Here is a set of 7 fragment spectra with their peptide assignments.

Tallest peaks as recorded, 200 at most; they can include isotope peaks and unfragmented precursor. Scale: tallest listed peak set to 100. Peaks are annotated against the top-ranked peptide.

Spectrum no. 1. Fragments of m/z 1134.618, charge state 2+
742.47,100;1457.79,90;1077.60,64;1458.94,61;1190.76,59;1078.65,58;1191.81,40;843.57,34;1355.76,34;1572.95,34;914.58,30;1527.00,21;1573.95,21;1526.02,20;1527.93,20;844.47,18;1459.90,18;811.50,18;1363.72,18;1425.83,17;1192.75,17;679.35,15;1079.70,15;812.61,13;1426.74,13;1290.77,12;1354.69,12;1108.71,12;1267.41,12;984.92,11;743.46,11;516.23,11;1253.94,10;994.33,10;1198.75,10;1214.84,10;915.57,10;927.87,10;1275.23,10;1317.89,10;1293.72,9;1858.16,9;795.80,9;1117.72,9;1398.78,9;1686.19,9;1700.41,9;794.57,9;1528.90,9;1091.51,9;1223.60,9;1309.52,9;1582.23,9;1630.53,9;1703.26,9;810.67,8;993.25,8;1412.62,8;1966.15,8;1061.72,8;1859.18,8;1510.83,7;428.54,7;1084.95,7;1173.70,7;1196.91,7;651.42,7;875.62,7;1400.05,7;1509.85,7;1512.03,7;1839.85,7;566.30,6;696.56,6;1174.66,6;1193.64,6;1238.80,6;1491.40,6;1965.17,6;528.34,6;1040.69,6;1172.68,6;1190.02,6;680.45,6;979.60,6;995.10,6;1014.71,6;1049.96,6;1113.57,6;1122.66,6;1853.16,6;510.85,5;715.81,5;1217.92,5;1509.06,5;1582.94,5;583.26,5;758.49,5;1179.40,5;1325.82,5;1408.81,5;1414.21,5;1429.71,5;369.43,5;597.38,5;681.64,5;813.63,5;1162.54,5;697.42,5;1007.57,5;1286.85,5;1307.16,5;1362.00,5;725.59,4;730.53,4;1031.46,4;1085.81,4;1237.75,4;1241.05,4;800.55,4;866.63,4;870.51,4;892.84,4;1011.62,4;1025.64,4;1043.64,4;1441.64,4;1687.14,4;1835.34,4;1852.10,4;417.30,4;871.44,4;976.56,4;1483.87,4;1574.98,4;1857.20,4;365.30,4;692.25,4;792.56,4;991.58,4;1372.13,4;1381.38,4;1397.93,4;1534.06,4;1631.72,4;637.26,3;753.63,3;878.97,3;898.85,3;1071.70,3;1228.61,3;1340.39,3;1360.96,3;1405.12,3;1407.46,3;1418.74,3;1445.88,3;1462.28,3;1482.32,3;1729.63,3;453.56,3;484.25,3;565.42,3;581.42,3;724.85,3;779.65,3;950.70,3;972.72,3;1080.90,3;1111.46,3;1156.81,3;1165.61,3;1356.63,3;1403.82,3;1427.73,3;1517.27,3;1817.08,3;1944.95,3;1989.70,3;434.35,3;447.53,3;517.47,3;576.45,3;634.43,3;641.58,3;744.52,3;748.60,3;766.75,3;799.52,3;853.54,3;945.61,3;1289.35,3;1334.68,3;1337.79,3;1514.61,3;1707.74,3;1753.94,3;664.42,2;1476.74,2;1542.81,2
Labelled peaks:
y3 417.30
b6-18 565.42
b6-17 566.30
b7-17 679.35
b7-17+i 680.45
b7 696.56
y6 742.47
y6+i 743.46
b8-17 794.57
b8 811.50
y7 843.57
y7+i 844.47
y8 914.58
y8+i 915.57
b10 979.60
b11-17 1061.72
y9 1077.60
y10-18 1172.68
y10 1190.76
b13-17 1337.79
b13 1354.69
b14-17 1408.81
b14 1425.83
b14+i 1426.74
y13 1457.79
y13+i 1458.94
b15-17 1509.85
b15-17+i 1510.83
b15 1527.00
b15+i 1527.93
y14 1572.95
y14+i 1573.95
b18 1852.10
b18+i 1853.16
b19 1965.17
b19+i 1966.15
Proposed sequence: VAIQGNLDPAVLYATPEVIER, 0.99
PTMs: none
Calculated mass: 2267.2161 Da
Matched intensity: 42%
Bond coverage: 10 of 20
Stretches of unproven order: V1-L7, P9-A10, P16-V18, E20-R21

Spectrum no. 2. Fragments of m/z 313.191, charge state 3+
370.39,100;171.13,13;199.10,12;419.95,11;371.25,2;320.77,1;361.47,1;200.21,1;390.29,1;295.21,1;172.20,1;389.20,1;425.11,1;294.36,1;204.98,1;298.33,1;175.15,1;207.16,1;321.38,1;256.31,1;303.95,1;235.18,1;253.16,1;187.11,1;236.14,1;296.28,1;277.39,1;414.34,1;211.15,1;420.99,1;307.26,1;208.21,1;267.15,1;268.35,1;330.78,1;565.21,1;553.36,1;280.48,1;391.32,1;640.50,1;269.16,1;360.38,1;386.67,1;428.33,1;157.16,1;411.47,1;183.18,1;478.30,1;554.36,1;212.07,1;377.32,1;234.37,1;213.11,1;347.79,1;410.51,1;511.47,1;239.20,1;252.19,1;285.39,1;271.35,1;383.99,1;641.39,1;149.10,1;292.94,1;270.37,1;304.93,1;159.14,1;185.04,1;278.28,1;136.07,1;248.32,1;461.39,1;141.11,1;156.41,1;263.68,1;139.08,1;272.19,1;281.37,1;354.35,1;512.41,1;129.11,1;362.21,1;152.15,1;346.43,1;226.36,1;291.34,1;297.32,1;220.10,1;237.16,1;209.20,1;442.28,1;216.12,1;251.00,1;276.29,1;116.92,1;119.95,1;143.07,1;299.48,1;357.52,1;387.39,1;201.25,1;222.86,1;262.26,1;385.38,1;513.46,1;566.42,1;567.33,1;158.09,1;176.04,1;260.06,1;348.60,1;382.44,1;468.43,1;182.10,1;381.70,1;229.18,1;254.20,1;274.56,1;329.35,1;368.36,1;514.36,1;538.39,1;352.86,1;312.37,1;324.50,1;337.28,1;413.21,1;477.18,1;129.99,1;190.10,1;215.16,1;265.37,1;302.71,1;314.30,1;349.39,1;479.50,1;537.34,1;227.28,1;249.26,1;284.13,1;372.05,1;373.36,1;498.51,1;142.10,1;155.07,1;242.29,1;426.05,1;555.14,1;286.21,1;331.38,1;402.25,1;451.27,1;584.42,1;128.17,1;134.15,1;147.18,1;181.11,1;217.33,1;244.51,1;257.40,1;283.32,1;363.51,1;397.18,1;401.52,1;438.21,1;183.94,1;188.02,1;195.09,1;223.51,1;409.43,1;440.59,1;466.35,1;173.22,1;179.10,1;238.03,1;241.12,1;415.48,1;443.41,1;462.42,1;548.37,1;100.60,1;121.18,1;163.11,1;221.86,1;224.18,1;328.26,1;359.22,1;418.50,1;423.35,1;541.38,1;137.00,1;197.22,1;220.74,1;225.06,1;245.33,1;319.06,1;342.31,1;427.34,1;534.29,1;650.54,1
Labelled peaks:
a2 171.13
b2 199.10
y6(2+) 370.39
y7(2+) 419.95
Proposed sequence: VVVSQLHR, 0.90
PTMs: none
Calculated mass: 936.5505 Da
Matched intensity: 82%
Bond coverage: 2 of 7
Stretches of unproven order: V3-R8

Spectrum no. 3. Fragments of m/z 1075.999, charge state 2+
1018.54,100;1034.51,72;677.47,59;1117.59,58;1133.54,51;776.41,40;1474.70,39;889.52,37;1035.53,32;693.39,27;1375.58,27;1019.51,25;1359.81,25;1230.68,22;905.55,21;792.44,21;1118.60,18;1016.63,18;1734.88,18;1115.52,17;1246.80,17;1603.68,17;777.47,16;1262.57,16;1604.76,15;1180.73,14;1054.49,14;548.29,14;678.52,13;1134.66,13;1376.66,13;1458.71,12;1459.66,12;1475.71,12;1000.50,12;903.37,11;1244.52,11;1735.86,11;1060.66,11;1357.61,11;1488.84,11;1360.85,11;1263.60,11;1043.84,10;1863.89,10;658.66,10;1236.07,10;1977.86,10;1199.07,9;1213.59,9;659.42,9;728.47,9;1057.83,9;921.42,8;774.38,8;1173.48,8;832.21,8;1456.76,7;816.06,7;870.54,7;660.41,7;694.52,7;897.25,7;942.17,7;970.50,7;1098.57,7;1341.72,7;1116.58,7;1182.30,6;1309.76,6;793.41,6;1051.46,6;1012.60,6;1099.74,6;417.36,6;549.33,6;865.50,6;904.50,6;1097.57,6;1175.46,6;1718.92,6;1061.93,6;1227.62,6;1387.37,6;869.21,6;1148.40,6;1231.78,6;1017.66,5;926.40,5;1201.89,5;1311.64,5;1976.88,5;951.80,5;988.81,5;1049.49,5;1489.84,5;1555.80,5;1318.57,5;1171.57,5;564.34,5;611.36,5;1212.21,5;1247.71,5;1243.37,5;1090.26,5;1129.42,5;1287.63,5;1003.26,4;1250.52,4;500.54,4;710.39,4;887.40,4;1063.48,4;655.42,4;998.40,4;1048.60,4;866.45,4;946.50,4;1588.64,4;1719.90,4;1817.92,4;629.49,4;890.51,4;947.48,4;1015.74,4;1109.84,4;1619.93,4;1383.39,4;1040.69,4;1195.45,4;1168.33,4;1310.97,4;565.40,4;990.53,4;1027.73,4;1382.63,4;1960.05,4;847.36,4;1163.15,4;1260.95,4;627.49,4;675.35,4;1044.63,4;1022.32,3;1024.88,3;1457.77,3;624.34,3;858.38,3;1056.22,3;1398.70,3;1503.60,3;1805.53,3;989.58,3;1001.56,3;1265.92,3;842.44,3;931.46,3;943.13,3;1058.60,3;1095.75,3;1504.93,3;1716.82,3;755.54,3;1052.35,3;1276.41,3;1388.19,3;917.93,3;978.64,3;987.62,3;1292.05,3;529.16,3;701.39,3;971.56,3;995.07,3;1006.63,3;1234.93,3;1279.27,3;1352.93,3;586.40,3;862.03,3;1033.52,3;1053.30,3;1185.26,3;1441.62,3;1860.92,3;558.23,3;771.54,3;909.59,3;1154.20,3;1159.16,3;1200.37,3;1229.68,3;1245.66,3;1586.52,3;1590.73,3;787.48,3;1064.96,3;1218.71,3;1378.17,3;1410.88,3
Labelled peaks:
y3 417.36
y4 or b5 548.29
y5 677.47
y5+i 678.52
b7-18 774.38
y6 776.41
y6+i 777.47
b7 792.44
b7+i 793.41
y7 889.52
y7+i 890.51
b8-18 903.37
b8-18+i 904.50
b8 921.42
y8-18 1000.50
y8 1018.54
y8+i 1019.51
b9 1034.51
b9+i 1035.53
b10-18 1115.52
b10-18+i 1116.58
y9 1117.59
y9+i 1118.60
b10 1133.54
b10+i 1134.66
y10-17 1213.59
y10 1230.68
y10+i 1231.78
b11-18 1244.52
b11-18+i 1245.66
b11 1262.57
b11+i 1263.60
y11-18 1341.72
b12-18 1357.61
y11 1359.81
y11+i 1360.85
b12 1375.58
b12+i 1376.66
b13-18 1456.76
b13-18+i 1457.77
b13 1474.70
b13+i 1475.71
y12 1488.84
y12+i 1489.84
b14 or y13 1603.68
b15-18 1716.82
y14 1718.92
y14+i 1719.90
b15 1734.88
b15+i 1735.86
y15 1817.92
b16 1863.89
b17 1976.88
Proposed sequence: ADM[Oxidation]VDDEELVELVEMEIR, 0.99
PTMs: oxidation on M3
Calculated mass: 2149.9759 Da
Matched intensity: 56%
Bond coverage: 13 of 17
Stretches of unproven order: A1-M3, E14-M15

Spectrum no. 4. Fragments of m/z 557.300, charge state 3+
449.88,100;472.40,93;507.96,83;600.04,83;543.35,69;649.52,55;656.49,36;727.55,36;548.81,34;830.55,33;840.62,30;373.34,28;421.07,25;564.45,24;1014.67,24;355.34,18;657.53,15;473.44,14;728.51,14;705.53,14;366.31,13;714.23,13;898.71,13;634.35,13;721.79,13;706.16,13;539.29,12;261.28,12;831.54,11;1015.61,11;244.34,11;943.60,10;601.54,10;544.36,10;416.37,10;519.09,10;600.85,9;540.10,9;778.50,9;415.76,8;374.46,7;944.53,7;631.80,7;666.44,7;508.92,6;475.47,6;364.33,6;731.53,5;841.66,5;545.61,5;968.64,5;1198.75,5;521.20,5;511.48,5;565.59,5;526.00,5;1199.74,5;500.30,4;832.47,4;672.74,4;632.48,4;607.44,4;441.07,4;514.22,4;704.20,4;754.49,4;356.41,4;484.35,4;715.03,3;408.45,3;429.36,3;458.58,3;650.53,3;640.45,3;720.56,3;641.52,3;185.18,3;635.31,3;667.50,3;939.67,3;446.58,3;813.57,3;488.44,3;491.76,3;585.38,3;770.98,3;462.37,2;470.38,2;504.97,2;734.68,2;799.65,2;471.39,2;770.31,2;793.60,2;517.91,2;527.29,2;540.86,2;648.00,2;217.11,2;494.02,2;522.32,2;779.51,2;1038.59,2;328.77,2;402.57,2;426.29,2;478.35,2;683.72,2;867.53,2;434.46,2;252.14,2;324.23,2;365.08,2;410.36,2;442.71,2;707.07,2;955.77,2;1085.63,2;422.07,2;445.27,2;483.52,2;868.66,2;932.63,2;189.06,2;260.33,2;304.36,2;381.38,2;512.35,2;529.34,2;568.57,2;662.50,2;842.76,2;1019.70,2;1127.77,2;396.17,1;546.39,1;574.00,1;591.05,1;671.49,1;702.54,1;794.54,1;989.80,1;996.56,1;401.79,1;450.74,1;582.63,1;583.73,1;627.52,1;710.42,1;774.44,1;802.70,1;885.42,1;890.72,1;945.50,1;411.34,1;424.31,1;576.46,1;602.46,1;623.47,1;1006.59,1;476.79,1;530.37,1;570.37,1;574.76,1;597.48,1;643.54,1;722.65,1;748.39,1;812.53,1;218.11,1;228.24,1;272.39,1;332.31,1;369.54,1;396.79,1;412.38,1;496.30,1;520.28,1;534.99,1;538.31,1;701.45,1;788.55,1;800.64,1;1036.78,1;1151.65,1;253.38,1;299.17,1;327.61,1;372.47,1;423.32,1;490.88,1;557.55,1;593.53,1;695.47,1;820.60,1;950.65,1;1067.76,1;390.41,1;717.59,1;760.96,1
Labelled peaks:
y2 244.34
b2 261.28
y3-18 or y7-18(2+) 355.34
y7(2+) 364.33
b6(2+) 366.31
y3 373.34
y3+i 374.46
b7(2+) 415.76
y8(2+) 421.07
y9(2+) 470.38
y4 472.40
y4+i 473.44
b9(2+) 507.96
y10(2+) 519.09
y5 543.35
y5+i 544.36
b10(2+) 564.45
b11(2+) 600.04
b5 634.35
b5+i 635.31
b12(2+) 649.52
y6 656.49
y6+i 657.53
y13(2+) 705.53
b13(2+) 714.23
y7 727.55
y7+i 728.51
b6 731.53
b7 830.55
b7+i 831.54
y8 840.62
y8+i 841.66
y9 939.67
b8 943.60
b8+i 944.53
b9 1014.67
b9+i 1015.61
b11 1198.75
b11+i 1199.74
Proposed sequence: MEFPEPVIALAVEPK, 0.99
PTMs: none
Calculated mass: 1668.8797 Da
Matched intensity: 61%
Bond coverage: 10 of 14
Stretches of unproven order: M1-E2, F3-E5, P14-K15

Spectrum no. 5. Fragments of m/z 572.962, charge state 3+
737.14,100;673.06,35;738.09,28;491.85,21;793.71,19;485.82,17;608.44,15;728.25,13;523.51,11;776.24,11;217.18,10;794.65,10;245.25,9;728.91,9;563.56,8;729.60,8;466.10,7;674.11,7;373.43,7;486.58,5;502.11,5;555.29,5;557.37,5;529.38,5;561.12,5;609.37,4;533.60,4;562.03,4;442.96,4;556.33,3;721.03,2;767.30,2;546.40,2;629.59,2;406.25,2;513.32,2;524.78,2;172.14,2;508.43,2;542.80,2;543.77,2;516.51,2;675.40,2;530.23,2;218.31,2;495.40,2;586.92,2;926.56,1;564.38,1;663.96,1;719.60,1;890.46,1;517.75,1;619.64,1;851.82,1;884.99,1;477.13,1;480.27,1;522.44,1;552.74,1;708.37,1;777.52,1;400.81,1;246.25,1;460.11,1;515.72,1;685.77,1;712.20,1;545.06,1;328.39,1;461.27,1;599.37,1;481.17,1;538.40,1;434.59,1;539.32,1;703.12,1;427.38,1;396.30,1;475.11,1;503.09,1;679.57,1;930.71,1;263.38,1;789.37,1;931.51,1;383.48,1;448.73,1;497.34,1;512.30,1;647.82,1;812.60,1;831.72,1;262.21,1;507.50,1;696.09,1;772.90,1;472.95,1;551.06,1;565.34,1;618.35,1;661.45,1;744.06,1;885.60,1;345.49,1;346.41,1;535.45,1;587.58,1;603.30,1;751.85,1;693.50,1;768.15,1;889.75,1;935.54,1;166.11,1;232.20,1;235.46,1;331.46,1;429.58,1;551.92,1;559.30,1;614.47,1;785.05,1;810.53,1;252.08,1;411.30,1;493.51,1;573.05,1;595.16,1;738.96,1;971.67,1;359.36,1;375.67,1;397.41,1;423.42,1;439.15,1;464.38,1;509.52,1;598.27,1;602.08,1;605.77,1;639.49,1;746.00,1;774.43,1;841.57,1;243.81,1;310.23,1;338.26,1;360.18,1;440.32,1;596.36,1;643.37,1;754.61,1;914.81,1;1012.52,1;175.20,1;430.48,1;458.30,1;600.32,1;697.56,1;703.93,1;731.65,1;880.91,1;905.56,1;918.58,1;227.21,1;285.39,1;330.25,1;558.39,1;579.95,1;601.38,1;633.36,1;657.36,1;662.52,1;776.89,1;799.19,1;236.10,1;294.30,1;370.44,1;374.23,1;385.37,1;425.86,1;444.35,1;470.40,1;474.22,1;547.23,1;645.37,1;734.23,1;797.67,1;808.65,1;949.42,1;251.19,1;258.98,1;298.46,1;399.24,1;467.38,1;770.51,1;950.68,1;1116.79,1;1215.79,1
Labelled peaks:
a2 217.18
b2 245.25
b3 373.43
y8(2+) 466.10
y13(3+) 491.85
y9(2+) 523.51
y14(3+) 529.38
b5-18 555.29
y11(2+) or b11(2+) 608.44
y12(2+) 673.06
y13-18(2+) or y13-17(2+) 728.25
y13(2+) 737.14
y14(2+) 793.71
Proposed sequence: MLQEAVDSLIDNGRR, 0.90
PTMs: none
Calculated mass: 1715.8625 Da
Matched intensity: 48%
Bond coverage: 5 of 14
Stretches of unproven order: E4-V6, S8-R15

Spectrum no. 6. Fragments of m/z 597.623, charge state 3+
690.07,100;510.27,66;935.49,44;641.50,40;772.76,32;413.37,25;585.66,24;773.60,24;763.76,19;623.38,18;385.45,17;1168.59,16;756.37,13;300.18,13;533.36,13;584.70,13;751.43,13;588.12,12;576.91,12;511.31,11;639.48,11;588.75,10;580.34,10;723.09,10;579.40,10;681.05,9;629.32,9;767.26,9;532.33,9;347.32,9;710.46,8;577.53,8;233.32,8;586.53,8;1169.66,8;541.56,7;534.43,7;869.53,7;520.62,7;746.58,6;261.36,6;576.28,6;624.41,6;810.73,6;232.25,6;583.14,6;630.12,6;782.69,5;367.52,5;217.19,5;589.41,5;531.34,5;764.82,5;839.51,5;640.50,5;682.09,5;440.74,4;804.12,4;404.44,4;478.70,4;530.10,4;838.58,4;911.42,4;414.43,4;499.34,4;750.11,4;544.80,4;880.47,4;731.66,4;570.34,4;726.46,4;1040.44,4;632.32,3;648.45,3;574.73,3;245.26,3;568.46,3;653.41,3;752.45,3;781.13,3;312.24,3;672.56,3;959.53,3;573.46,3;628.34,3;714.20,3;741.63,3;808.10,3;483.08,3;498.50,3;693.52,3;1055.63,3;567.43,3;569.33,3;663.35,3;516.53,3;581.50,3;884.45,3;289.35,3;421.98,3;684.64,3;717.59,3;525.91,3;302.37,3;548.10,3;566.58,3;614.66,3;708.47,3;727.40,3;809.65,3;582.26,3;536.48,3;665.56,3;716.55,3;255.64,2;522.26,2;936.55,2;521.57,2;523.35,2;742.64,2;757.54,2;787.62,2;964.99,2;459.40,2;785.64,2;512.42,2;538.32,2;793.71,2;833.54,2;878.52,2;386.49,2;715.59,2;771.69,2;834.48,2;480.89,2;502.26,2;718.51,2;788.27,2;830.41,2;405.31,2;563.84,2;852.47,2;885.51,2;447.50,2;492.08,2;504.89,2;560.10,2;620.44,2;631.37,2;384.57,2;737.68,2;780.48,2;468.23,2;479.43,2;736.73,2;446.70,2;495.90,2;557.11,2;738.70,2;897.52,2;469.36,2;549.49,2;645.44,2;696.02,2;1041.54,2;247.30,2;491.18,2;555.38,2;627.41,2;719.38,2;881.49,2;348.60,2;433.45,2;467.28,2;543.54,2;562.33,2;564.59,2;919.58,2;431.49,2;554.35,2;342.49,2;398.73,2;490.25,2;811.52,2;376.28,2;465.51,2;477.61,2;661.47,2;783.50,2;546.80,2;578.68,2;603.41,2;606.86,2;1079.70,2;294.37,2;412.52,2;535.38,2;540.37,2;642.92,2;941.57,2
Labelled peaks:
y2 232.25
b3 300.18
y3 347.32
b4 413.37
b4+i 414.43
y4 510.27
y4+i 511.31
y9(2+) 533.36
y10(2+) 576.91
b11(2+) 584.70
y5 623.38
y5+i 624.41
b6 639.48
b6+i 640.50
y11(2+) or b12(2+) 641.50
y12-18(2+) 681.05
y12(2+) 690.07
b13(2+) 723.09
b7 726.46
y6 751.43
y6+i 752.45
y7 880.47
y7+i 881.49
b11 1168.59
b11+i 1169.66
Proposed sequence: LADLPESGQEQLYDGR, 0.99
PTMs: none
Calculated mass: 1789.8483 Da
Matched intensity: 37%
Bond coverage: 10 of 15
Stretches of unproven order: L1-D3, P5-E6, G8-Q9, G15-R16

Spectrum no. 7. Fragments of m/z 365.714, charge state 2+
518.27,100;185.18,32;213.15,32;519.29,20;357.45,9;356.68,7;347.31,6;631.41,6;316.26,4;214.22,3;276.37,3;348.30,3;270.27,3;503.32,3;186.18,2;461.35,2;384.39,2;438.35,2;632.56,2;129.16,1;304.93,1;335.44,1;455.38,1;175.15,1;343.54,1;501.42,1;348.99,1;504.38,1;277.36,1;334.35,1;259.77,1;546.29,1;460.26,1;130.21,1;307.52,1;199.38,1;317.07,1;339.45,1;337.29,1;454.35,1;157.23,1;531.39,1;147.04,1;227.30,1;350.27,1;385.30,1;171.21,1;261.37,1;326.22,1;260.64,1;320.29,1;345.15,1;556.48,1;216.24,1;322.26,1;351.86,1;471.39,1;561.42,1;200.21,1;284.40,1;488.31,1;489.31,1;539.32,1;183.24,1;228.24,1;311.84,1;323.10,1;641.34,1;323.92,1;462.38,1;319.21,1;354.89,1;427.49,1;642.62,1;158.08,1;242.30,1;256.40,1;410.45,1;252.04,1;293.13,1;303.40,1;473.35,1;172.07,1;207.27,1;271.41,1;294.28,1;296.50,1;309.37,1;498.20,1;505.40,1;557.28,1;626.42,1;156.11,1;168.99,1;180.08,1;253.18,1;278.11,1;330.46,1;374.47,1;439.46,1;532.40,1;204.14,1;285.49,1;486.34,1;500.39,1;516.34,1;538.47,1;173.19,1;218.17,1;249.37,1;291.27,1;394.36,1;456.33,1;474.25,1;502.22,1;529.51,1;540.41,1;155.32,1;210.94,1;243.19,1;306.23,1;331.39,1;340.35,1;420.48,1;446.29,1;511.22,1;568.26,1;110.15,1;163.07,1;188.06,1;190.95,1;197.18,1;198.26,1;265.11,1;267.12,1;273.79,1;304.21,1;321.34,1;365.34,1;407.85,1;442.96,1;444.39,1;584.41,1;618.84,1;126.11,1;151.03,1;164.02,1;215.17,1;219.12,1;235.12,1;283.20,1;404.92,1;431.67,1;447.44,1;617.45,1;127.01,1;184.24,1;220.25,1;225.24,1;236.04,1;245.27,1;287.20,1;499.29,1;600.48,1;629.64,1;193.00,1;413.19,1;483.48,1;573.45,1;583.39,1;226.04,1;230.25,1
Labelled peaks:
a2 185.18
b2 213.15
b3 270.27
y2 276.37
y6(2+) 316.26
y3 347.31
y4 461.35
y4+i 462.38
y5 518.27
y5+i 519.29
y6 631.41
y6+i 632.56
Proposed sequence: VLGNATR, 0.99
PTMs: none
Calculated mass: 729.4133 Da
Matched intensity: 77%
Bond coverage: 5 of 6
Stretches of unproven order: T6-R7

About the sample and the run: Protein cleavage by trypsin. The fragment scans are low resolution (about ±0.5 m/z).